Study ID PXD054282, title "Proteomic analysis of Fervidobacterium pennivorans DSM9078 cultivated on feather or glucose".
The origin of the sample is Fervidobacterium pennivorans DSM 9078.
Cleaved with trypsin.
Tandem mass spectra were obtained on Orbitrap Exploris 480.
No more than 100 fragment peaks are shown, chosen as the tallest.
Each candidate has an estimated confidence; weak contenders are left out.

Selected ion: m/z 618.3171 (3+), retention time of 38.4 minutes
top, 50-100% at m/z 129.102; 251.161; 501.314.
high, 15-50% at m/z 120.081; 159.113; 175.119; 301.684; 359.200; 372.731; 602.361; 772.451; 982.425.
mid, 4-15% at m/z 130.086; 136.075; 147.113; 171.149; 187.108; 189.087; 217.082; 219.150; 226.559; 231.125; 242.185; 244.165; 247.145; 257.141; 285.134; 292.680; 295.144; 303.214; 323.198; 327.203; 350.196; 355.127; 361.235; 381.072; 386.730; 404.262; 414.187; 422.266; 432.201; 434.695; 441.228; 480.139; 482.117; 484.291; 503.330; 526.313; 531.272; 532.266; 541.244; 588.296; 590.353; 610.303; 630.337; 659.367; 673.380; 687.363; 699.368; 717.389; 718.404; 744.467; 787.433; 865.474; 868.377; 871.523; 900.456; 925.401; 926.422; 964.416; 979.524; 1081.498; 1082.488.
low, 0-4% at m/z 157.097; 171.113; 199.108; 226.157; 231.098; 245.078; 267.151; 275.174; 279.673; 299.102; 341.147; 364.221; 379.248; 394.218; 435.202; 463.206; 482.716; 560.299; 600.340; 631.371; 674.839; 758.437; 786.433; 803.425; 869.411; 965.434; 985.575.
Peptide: IKHFFVVGGC(triox)DTPTKR (90%)
Modified residues: trioxidation on C10; Formula: C82H129N23O24S; Calculated monoisotopic mass: 1851.9302 Da; Mass error: -0.4 ppm; Explained intensity: 71%; Organism: Fervidobacterium pennivorans; Precursor neutral mass: 1851.929 Da; Stretches of unproven order: I1-K2
Ion assignments: 501.31 is y4; 129.10 is int. VG-CO; 251.16 is y4^2; 982.43 is y9; 175.12 is y1; 301.68 is y5^2; 120.08 is imm F; 602.36 is y5; 772.45 is b6; 359.20 is y6^2; 404.26 is y3; 285.13 is int. HF; 1081.50 is y10; 531.27 is int. HFFV; 717.39 is y6; 673.38 is b5; 303.21 is y2; 871.52 is b7; 386.73 is b6^2; 432.20 is int. HFF; 925.40 is y8; 350.20 is y6-H2O^2; 295.14 is int. FF; 868.38 is y7; 242.19 is b2; 292.68 is y5-H2O^2; 434.70 is y7^2; 217.08 is int. DT; 541.24 is y10^2; 526.31 is b4; 361.24 is b3-H2O; 964.42 is y9-H2O; 189.09 is int. DT-CO; 219.15 is int. FV-CO; 327.20 is int. PTK; 381.07 is int. GGC(triox)D; 257.14 is int. HF-CO; 247.15 is int. FV; 484.29 is y4-NH3; 699.37 is y6-H2O; 379.25 is b3; 985.58 is b9; 267.15 is int. FF-CO; 199.11 is int. TP; 463.21 is y8^2; 482.72 is y9-H2O^2; 171.11 is int. TP-CO; 560.30 is int. KHFF; 157.10 is int. VG